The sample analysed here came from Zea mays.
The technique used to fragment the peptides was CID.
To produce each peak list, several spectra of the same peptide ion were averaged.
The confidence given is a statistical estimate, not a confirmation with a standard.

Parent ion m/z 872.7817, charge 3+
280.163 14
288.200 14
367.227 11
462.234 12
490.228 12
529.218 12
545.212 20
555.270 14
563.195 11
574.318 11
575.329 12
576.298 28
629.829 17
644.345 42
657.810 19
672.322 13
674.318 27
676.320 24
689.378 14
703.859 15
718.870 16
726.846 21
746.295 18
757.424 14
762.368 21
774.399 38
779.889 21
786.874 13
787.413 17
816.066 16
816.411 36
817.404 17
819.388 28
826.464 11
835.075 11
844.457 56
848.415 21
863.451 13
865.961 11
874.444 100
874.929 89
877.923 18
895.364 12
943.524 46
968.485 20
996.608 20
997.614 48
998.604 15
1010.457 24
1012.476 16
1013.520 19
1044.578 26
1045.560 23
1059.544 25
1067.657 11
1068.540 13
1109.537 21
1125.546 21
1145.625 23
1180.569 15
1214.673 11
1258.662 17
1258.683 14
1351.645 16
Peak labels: 644.345 is y_6, 757.424 is y_7 +I, 844.457 is y_8 +S, 943.524 is y_9 +V, 1044.578 is y_10 +T, 1145.625 is y_11 +T, 718.870 is y_13++ +YQ, 968.485 is y_18++, 1125.546 is y_21++ +DQA, 816.066 is y_23+++ +PV, 835.075 is y_24+++ +G, 367.227 is b_4, 1010.457 is b_10, 1109.537 is b_11 +V, 1180.569 is b_12 +A, 462.234 is internal-VAYQ, 816.411 is y_23+++ isotope
Top hit: LGPVDQAEAEVAYQTTVSIGGHVFK
Probability: 90%
PTMs: none; Formula: C117H182N30O38; Theoretical neutral mass: 2615.3231 Da; Explained intensity: 29%